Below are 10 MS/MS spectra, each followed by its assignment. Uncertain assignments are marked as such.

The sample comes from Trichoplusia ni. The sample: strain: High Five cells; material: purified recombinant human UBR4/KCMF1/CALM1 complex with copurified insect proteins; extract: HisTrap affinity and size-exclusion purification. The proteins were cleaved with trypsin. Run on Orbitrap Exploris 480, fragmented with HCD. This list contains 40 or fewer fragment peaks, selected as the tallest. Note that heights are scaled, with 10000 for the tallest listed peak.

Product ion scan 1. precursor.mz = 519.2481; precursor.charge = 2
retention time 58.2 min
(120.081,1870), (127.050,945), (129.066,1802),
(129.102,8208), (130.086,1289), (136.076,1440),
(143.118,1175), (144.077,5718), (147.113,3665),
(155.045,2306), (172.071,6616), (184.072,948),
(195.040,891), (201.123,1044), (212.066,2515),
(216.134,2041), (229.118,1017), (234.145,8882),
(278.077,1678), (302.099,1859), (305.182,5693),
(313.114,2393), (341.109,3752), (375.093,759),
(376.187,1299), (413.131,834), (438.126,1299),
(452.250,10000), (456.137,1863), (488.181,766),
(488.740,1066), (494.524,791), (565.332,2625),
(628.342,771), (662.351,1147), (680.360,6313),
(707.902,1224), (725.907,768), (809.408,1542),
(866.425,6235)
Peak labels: 147.113 is y1+ +K, 234.145 is y2+ +S, 305.182 is y3+ +A, 452.250 is y4+ +F, 565.332 is y5+ +I, 680.360 is y6+ +D, 809.408 is y7+ +E, 866.425 is y8+ +G, 172.071 is b1+ +[Carbamyl]-Q, 129.102 is y1-H2O+, 130.086 is y1-NH3+, 216.134 is y2-H2O+, 662.351 is y6-H2O+, 212.066 is b2-NH3+, 341.109 is b3-NH3+, 456.137 is b4-NH3+, 144.077 is a1+, 201.123 is int(DI-CO), 229.118 is int(DI), 302.099 is int(GED), 376.187 is int(DIF), 120.081 is immonium F
Peptide: [Carbamyl]-QGEDIFASK
Match probability: 0.40
Close rivals: anything else, 0.60
Precursor neutral mass: 1036.482 Da

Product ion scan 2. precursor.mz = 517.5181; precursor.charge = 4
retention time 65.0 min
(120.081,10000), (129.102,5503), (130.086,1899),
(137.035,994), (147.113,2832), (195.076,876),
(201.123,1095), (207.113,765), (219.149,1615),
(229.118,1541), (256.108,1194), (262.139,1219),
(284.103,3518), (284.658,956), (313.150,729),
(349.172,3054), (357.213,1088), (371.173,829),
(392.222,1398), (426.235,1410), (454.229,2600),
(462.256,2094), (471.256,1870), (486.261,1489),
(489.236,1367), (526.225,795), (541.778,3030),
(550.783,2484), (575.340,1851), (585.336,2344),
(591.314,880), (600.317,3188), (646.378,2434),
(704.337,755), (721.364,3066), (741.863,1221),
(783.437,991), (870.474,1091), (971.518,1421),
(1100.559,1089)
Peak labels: -
Peptide: no reliable match
Precursor neutral mass: 2066.043 Da

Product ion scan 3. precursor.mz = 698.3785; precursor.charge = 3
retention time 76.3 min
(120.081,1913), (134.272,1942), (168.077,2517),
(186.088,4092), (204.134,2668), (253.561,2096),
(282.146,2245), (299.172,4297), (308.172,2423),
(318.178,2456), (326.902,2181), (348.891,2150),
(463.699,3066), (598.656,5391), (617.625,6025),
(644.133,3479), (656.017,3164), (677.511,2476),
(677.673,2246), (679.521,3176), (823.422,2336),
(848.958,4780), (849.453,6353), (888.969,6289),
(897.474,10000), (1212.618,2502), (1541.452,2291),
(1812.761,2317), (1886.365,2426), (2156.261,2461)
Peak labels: 204.134 is y2+ +GK, 318.178 is y3+ +N, 848.958 is y15++, 897.474 is y16++ +P, 598.656 is y16+++, 186.088 is b2+ +QG, 299.172 is b3+ +L, 888.969 is y16-NH3++, 168.077 is b2-H2O+, 282.146 is b3-NH3+, 308.172 is int(LGH), 120.081 is immonium F, 849.453 is y15++ M+1
Peptide: QGLPPC[Carbamidomethyl]PRLGHSFTLLNGK via the M+1 peak
Match probability: 0.90
Chemical formula: C93H150N28O25S
Share of listed intensity explained: 54%
Bonds covered: 5 of 18
Precursor neutral mass: 2092.114 Da (M+1 peak)

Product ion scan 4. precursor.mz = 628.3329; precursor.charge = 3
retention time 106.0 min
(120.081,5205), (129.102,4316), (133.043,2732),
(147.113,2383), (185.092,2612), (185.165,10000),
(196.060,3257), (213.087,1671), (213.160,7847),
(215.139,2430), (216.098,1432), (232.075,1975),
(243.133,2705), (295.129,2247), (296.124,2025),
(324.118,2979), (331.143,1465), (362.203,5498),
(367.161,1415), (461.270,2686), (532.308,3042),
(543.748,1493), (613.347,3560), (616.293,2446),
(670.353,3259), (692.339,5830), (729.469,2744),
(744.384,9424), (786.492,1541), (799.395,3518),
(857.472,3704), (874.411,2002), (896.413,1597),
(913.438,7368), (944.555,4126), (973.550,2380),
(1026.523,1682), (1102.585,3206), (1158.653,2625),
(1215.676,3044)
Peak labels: 147.113 is y1+ +K, 613.347 is y4+ +YFR, 744.384 is y5+ +M, 857.472 is y6+ +L, 670.353 is b5+, 799.395 is b6+ +E, 913.438 is b7+ +N, 1026.523 is b8+ +L, 129.102 is y1-H2O+, 896.413 is b7-NH3+, 120.081 is immonium F
Peptide: [Carbamyl]-RLELDENLLMYFRK
Match probability: 0.55
Close rivals: anything else, 0.45
Precursor neutral mass: 1881.977 Da

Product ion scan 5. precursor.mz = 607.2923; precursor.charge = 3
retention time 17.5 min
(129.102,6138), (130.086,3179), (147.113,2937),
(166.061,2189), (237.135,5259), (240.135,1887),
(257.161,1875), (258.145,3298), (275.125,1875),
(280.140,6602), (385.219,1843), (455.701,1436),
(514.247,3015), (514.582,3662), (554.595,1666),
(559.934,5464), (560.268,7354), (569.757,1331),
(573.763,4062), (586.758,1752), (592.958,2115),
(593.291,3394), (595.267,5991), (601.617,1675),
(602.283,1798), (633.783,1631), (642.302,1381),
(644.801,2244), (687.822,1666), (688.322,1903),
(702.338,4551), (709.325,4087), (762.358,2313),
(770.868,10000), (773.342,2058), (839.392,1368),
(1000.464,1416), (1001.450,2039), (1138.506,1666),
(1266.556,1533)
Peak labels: 147.113 is y1+ +K, 702.338 is y11++, 770.868 is y12++ +H, 514.247 is y12+++, 839.392 is y13++ +H, 559.934 is y13+++, 280.140 is b2+ +[Carbamyl]-VH, 595.267 is b9++, 644.801 is b10++ +V, 709.325 is b11++ +E, 129.102 is y1-H2O+, 130.086 is y1-NH3+, 257.161 is y2-H2O+, 258.145 is y2-NH3+, 385.219 is y3-H2O+, 762.358 is y12-NH3++, 586.758 is b9-NH3++, 601.617 is parent-NH3+++, 275.125 is int(HH), 514.582 is y12+++ M+1, 560.268 is y13+++ M+1
Peptide: [Carbamyl]-VHHEQRC[Carbamidomethyl]AQVEQQK
Match probability: 0.65
Close rivals: anything else, 0.35
Precursor neutral mass: 1818.855 Da

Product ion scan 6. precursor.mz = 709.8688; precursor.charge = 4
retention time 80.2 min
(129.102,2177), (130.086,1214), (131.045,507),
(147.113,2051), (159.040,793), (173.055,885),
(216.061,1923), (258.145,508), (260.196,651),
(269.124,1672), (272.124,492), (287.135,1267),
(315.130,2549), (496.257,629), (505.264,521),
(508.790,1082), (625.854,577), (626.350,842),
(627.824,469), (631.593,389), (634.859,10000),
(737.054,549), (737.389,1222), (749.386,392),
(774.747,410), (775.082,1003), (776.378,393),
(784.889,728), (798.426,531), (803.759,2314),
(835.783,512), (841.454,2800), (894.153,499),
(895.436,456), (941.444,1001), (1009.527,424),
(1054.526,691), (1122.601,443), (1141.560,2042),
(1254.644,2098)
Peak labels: 147.113 is y1+ +K, 260.196 is y2+ +L, 634.859 is y10++, 737.054 is y19+++, 774.747 is y20+++ +I, 803.759 is y21+++ +S, 841.454 is y22+++ +L, 159.040 is b1+ +[Carbamyl]-D, 216.061 is b2+ +G, 315.130 is b3+ +V, 784.889 is b15++, 129.102 is y1-H2O+, 130.086 is y1-NH3+, 625.854 is y10-H2O++, 626.350 is y10-NH3++, 508.790 is b9-H2O++, 776.378 is b15-NH3++, 131.045 is a1+, 287.135 is a3+, 258.145 is int(LSG), 737.389 is y19+++ M+1, 775.082 is y20+++ M+1
Peptide: [Carbamyl]-DGVLSIHRLSGSSTDPHQREIFTLK
Match probability: 0.35
Close rivals: anything else, 0.65
Precursor neutral mass: 2835.446 Da

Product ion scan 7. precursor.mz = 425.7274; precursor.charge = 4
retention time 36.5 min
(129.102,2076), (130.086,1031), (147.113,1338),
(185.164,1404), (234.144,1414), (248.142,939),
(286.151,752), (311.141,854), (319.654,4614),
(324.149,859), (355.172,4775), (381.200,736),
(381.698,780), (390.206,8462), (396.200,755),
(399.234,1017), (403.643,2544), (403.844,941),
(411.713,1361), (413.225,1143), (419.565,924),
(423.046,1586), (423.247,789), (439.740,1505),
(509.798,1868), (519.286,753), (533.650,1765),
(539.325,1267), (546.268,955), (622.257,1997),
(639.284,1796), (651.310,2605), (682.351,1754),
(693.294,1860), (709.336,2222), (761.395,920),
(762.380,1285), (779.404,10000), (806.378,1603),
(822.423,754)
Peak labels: 147.113 is y1+ +K, 234.144 is y2+ +S, 519.286 is y4+ +RE, 682.351 is y5+ +Y, 779.404 is y6+ +P, 390.206 is y6++, 439.740 is y7++ +V, 413.225 is b4+, 319.654 is b6++ +QD[Dehydrated], 709.336 is b7+ +A, 355.172 is b7++, 822.423 is b8+ +L, 411.713 is b8++, 129.102 is y1-H2O+, 130.086 is y1-NH3+, 761.395 is y6-H2O+, 762.380 is y6-NH3+, 381.200 is y6-H2O++, 396.200 is b4-NH3+, 311.141 is b6-NH3++, 286.151 is int(RE), 546.268 is int(PYRE)
Peptide: QRAGQD[Dehydrated]ALVPYRESK
Match probability: 0.85
Close rivals: anything else, 0.15
Chemical formula: C73H118N24O23
Share of listed intensity explained: 65%
Bonds covered: 9 of 14
Precursor neutral mass: 1698.880 Da

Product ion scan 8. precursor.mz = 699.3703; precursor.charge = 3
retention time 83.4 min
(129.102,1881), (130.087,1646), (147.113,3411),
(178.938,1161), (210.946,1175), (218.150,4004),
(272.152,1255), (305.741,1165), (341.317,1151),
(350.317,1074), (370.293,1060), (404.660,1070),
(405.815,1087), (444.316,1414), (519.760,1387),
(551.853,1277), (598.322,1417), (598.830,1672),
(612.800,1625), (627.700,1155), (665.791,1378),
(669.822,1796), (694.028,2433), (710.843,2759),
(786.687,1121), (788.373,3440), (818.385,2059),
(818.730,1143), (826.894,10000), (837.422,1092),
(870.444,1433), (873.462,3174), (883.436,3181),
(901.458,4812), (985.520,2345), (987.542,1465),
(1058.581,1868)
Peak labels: 147.113 is y1+ +K, 218.150 is y2+ +A, 444.316 is y4+ +LL, 987.542 is y9+, 1058.581 is y10+ +A, 598.322 is y11++ +H, 788.373 is b7+, 901.458 is b8+ +I, 519.760 is b9++ +H, 826.894 is b15++, 883.436 is b16++ +L, 129.102 is y1-H2O+, 130.087 is y1-NH3+, 710.843 is b13-H2O++, 818.385 is b15-NH3++, 873.462 is a8+
Peptide: [Carbamyl]-ARMSELGIHANNTVDLLAK
Match probability: 0.35
Close rivals: anything else, 0.65
Precursor neutral mass: 2095.089 Da

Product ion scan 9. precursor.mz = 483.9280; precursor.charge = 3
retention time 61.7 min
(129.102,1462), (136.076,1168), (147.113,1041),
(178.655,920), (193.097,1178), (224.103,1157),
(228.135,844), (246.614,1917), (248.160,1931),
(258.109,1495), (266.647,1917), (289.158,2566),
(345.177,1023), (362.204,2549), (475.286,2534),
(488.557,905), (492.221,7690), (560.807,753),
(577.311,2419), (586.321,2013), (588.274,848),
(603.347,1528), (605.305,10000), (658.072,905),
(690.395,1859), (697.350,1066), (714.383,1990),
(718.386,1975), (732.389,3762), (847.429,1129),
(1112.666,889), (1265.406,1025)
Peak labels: 147.113 is y1+ +K, 248.160 is y2+ +T, 362.204 is y3+ +N, 475.286 is y4+ +I, 603.347 is y5+ +Q, 732.389 is y6+ +E, 492.221 is b3+ +[Carbamidomethyl]-YRD, 246.614 is b3++, 605.305 is b4+ +I, 718.386 is b5+ +I, 847.429 is b6+ +E, 129.102 is y1-H2O+, 345.177 is y3-NH3+, 586.321 is y5-NH3+, 714.383 is y6-H2O+, 588.274 is b4-NH3+, 193.097 is a1+, 577.311 is a4+, 690.395 is a5+, 228.135 is int(IN), 258.109 is int(EQ), 136.076 is immonium Y
Peptide: [Carbamidomethyl]-YRDIIEQINTK
Match probability: 0.75
Close rivals: anything else, 0.25
Precursor neutral mass: 1448.762 Da

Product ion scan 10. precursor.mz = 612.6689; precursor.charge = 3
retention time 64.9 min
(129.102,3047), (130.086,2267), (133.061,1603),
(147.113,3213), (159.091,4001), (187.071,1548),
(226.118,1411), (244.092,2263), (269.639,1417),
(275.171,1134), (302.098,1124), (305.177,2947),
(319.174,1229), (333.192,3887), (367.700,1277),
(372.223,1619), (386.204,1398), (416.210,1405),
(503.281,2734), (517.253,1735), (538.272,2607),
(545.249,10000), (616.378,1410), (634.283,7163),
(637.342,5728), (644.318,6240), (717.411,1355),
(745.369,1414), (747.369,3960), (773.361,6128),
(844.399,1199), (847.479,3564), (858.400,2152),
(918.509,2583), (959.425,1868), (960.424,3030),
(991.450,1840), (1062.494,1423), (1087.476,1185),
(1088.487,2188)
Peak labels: 147.113 is y1+ +K, 275.171 is y2+ +Q, 503.281 is y4+ +VE, 717.411 is y6+ +TI, 538.272 is b5+, 269.639 is b5++, 637.342 is b6+ +V, 319.174 is b6++, 367.700 is b7++ +P, 847.479 is b8+ +I, 918.509 is b9+ +A, 129.102 is y1-H2O+, 130.086 is y1-NH3+, 386.204 is y3-H2O+, 226.118 is a3+, 416.210 is int(SNTI)
Peptide: VN[Ammonia-loss]GQRVPIASNTIVEQK
Match probability: 0.45
Close rivals: VNGQ[Ammonia-loss]RVPIASNTIVEQK, 0.25; anything else, 0.30
The fragments leave the site open.
Precursor neutral mass: 1834.985 Da